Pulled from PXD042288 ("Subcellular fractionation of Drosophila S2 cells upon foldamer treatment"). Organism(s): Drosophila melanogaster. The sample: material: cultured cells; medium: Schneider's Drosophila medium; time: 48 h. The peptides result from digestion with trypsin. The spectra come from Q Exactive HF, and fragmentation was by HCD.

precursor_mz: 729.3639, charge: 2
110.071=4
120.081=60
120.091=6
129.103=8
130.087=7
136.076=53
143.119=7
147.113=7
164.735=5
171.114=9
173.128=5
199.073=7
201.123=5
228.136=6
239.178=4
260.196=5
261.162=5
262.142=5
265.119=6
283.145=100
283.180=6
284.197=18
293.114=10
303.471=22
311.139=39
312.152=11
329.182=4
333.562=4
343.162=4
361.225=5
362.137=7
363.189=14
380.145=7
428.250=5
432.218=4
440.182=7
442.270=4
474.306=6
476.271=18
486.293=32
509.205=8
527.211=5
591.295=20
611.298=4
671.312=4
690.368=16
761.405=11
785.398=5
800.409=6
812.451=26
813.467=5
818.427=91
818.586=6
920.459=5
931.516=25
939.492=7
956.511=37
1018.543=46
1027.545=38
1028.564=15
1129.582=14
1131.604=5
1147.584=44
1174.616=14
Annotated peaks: a2 283.145, y8 818.427, F immonium 120.081, Y immonium 136.076, y10 1018.543, y11 1147.584, b2 311.139, y9 931.516, y5 591.295, y4 476.271, y6 690.368, y3 363.189, y11-18 1129.582, y7 761.405, YE internal 293.114, LG internal 171.114, y1-18 129.103, b4-18 509.205, LG-28 internal 143.119, y1 147.113, YES internal 380.145, YES-18 internal 362.137, y1-17 130.087, b3 440.182, GAV internal 228.136, YE-28 internal 265.119, y8-18 800.409, b4 527.211, y2 262.142, SL internal 201.123, SL-28 internal 173.128, GAVD internal 343.162, SLGA internal 329.182
Candidates, best first: {"FYESLGAVDLTDK": "secure"}
Chemical formula: C66H100N14O23; Calculated mass: 1456.7086 Da; Backbone bonds with an ion: 11 of 12; Source protein: SD26038p (Sat, Q8MRT7); Organism: Drosophila melanogaster; Observed mass: 1456.713 Da; Order taken from the database: F1-Y2